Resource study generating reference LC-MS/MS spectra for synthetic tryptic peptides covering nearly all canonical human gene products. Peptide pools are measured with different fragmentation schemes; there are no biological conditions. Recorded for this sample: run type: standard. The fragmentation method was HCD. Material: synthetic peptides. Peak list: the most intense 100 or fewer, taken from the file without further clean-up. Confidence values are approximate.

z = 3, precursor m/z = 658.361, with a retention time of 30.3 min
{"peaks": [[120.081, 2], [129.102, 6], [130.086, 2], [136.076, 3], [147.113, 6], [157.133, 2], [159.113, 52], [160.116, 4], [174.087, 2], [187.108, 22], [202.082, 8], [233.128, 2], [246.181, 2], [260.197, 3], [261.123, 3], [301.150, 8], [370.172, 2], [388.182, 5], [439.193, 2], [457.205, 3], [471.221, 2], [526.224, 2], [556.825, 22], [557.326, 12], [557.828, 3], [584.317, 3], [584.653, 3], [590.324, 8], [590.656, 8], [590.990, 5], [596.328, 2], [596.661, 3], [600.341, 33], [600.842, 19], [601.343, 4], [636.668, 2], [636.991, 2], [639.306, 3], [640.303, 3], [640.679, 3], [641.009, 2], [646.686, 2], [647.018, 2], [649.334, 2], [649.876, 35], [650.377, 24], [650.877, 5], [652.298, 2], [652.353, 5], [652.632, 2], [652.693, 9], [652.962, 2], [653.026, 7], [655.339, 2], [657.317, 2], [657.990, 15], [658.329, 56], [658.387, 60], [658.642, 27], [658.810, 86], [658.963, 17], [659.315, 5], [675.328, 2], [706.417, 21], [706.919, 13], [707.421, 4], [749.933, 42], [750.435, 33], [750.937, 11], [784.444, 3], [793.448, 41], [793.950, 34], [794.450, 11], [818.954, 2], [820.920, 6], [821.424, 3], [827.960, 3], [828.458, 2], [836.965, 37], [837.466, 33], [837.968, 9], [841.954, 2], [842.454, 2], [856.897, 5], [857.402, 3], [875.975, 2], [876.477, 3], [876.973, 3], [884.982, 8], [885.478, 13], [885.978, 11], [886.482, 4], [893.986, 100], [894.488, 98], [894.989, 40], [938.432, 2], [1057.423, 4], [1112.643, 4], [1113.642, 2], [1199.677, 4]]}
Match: SVNSSSLVSPPQRISSTVK (99%)
Modifications: none
Molecular formula: C83H145N25O30
Cleavages seen: 10 of 18
Precursor neutral mass: 1972.061 Da
Residues the ladder does not order: S1-V2, P10-T17
Ions assigned: 147.113 (y1), 246.181 (y2), 1112.643 (y10), 556.825 (y10++), 1199.677 (y11), 600.341 (y11++), 649.876 (y12++), 706.417 (y13++), 749.933 (y14++), 793.448 (y15++), 836.965 (y16++), 893.986 (y17++), 596.328 (y17+++), 187.108 (b2), 301.150 (b3), 388.182 (b4), 675.328 (b7), 129.102 (y1-H2O), 130.086 (y1-NH3), 784.444 (y15-H2O++), 827.960 (y16-H2O++), 884.982 (y17-H2O++), 885.478 (y17-NH3++), 370.172 (b4-H2O), 457.205 (b5-H2O), 159.113 (a2), 652.353 (precursor-H2O+++), 174.087 (internal-NS-CO), 202.082 (internal-NS), 160.116 (a2 iso1), 557.326 (y10++ iso1), 557.828 (y10++ iso2), 596.661 (y17+++ iso1), 600.842 (y11++ iso1), 601.343 (y11++ iso2), 650.377 (y12++ iso1), 650.877 (y12++ iso2), 652.693 (precursor-H2O+++ iso1), 653.026 (precursor-H2O+++ iso2), 706.919 (y13++ iso1), 707.421 (y13++ iso2), 750.435 (y14++ iso1), 750.937 (y14++ iso2), 793.950 (y15++ iso1), 794.450 (y15++ iso2), 828.458 (y16-H2O++ iso1), 837.466 (y16++ iso1), 837.968 (y16++ iso2), 885.978 (y17-NH3++ iso1), 886.482 (y17-NH3++ iso2), 894.488 (y17++ iso1), 894.989 (y17++ iso2), 1113.642 (y10 iso1)